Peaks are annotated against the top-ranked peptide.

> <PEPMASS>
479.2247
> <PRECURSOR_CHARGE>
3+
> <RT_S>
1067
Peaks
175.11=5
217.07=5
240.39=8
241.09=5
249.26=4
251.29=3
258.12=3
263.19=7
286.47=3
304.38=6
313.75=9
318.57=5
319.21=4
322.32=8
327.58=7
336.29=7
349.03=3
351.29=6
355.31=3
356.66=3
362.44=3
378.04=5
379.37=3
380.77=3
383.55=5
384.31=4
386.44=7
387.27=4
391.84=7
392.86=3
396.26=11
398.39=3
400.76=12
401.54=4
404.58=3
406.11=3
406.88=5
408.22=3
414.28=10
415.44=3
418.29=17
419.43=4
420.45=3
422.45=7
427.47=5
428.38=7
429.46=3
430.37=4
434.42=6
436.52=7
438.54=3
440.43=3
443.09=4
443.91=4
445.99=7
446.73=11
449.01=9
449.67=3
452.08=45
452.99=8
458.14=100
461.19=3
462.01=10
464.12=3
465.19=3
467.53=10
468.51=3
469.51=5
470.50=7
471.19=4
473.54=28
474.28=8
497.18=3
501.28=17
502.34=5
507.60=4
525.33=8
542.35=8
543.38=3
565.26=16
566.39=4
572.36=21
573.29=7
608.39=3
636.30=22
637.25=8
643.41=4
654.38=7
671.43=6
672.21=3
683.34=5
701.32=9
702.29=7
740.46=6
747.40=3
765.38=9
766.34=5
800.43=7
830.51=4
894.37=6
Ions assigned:
y1 175.11
y3 418.29
y4 565.26
y5 636.30
y6 765.38
y7 894.37
b3 414.28
b4 542.35
b5 671.43
b6 800.43
b6(2+) 400.76
b3-H2O 396.26
b4-NH3 525.33
prec-H2O(3+) 473.54
b3 iso1 415.44
y3 iso1 419.43
b4 iso1 543.38
y4 iso1 566.39
y5 iso1 637.25
y6 iso1 766.34
Suggested sequence: RKEQEEAM[Oxidation]NER - high
Precursor mass error: +0.1 ppm | Explained intensity: 25% | Cleavages seen: 7 of 10 | Precursor neutral mass: 1434.652 Da | Order taken from the database: R1-E3, N9-E10

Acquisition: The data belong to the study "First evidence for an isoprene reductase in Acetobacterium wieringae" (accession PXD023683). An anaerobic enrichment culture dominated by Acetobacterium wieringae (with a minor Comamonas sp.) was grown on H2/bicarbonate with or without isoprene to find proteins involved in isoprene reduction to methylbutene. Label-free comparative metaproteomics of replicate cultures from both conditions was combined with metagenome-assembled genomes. Sample conditions: organism: enrichment culture (Acetobacterium wieringae and Comamonas sp.); material: cells; medium: H2/bicarbonate minimal medium; treatment: no isoprene; time: 10 days. The protein sample was treated with trypsin for digestion. Spectra were acquired by HCD fragmentation; the instrument was Orbitrap Fusion Lumos. Fragments were measured at unit resolution, so match them within 0.5 m/z.